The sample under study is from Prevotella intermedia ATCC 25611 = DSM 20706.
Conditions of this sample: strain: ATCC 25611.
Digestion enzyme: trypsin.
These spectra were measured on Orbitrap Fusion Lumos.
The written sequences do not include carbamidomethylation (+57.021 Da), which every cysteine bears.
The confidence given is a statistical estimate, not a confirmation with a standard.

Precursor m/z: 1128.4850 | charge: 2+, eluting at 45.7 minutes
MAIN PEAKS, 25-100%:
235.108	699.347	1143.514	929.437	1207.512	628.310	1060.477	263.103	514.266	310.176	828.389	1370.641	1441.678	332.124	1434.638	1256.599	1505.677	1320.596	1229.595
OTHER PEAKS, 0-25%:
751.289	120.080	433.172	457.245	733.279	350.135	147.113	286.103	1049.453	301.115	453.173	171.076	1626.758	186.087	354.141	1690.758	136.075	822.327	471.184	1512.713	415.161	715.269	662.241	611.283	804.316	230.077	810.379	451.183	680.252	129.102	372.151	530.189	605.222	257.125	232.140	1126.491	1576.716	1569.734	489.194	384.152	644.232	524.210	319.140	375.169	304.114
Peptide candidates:
1) DFSTDGGAANIM[Oxidation]MTEANGFYK: 0.98
Intensity explained: 89%
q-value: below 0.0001
Observed mass: 2254.955 Da
Stretches of unproven order: D1-F2
Assigned peaks:
- immonium F, 120.080
- y1-H2O+, 129.102
- immonium Y, 136.075
- y1+, 147.113
- internal-AN, 186.087
- internal-DGG, 230.077
- a2+, 235.108
- internal-AAN, 257.125
- b2+, 263.103
- internal-STD-H2O, 286.103
- internal-DGGA, 301.115
- internal-STD, 304.114
- y2+, 310.176
- internal-NGF, 319.140
- b3-H2O+, 332.124
- b3+, 350.135
- internal-EANG, 372.151
- internal-NIM[Oxidation], 375.169
- b4-H2O+, 433.172
- b4+, 451.183
- y3+, 457.245
- y4+, 514.266
- b6-H2O+, 605.222
- y5-NH3+, 611.283
- y5+, 628.310
- b7-H2O+, 662.241
- b7+, 680.252
- y6+, 699.347
- b8-H2O+, 733.279
- b8+, 751.289
- b9-H2O+, 804.316
- y7-H2O+, 810.379
- b9+, 822.327
- y7+, 828.389
- y8+, 929.437
- b11+, 1049.453
- y9+, 1060.477
- y10-CH4SO+, 1143.514
- y10+, 1207.512
- y11-CH4SO+, 1256.599
- y11+, 1320.596
- y12-CH4SO+, 1370.641
- y12+, 1434.638
- y13-CH4SO+, 1441.678
- y13+, 1505.677
- y14-CH4SO+, 1512.713
- y15-CH4SO+, 1569.734
- y14+, 1576.716
- y16-CH4SO+, 1626.758
- y16+, 1690.758